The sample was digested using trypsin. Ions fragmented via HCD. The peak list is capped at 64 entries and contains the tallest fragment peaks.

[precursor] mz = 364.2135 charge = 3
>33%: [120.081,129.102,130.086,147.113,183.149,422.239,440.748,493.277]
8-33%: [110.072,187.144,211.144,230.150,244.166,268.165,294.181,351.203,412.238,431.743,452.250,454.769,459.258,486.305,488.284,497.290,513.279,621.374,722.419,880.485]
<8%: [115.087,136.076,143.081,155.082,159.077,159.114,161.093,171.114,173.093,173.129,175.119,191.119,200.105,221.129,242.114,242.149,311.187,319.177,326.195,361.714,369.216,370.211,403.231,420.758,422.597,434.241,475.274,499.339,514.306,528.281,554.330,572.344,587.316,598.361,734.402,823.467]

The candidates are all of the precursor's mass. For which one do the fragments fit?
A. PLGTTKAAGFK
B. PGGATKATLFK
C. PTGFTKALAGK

Choice A (PLGTTKAAGFK). b and y ions matched: 18 for A, 4 for B and 3 for C.

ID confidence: 0.99
Assignments:
int. AA-CO: 115.087
immonium F: 120.081
y1-H2O: 129.102
y1-NH3: 130.086
int. AA: 143.081
y1: 147.113
int. GT: 159.077
int. LG: 171.114
a2: 183.149
int. AAG: 200.105
b2: 211.144
int. TK: 230.150
b3: 268.165
y2: 294.181
y6++: 311.187
b7-H2O++: 326.195
y3: 351.203
y7++: 361.714
b4: 369.216
y8-H2O++: 403.231
y8++: 412.238
y4: 422.239
y9-H2O++: 431.743
y9++: 440.748
b5-H2O: 452.250
y10-H2O++: 488.284
y5: 493.277
y10++: 497.290
b6: 598.361
y6: 621.374
y7: 722.419
y8: 823.467
y9: 880.485